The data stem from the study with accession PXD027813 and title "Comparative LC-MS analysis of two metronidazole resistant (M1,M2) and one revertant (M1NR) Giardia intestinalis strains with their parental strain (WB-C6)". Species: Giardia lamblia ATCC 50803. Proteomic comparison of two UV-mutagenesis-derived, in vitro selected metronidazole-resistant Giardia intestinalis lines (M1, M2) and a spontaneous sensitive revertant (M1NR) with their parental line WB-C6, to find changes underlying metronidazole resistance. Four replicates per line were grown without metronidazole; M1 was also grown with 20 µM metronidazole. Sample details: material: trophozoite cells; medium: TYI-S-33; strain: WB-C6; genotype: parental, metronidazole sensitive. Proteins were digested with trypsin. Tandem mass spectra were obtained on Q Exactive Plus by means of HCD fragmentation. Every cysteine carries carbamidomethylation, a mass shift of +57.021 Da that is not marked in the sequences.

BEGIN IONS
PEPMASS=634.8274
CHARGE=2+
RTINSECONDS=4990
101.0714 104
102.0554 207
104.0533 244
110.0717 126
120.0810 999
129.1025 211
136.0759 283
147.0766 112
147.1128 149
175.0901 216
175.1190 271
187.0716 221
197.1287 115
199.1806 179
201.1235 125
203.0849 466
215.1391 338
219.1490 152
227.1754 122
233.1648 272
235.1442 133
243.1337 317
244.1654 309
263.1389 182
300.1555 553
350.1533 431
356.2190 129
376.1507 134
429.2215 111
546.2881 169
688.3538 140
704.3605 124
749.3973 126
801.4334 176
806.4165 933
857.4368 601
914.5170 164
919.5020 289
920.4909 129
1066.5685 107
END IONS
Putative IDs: {"MAFIGIGFQER": "very strong, 99%"}
PTMs: none | Chemical formula: C58H89N15O15S | Explained intensity: 43% | Protein match: Uncharacterized protein (GL50803_0017195, A8BII4) | Protein positions: 101-111 | Protein's organism: Giardia intestinalis | Precursor neutral mass: 1267.640 Da | Order not shown by the fragments: M1-A2, I6-E10
Fragment annotation: y1 at 175.1190, y6 at 749.3973, y7 at 806.4165, y8 at 919.5020, y9 at 1066.5685, b2 at 203.0849, b3 at 350.1533, a2 at 175.0901, Q immonium at 101.0714, E immonium at 102.0554, M immonium at 104.0533, F immonium at 120.0810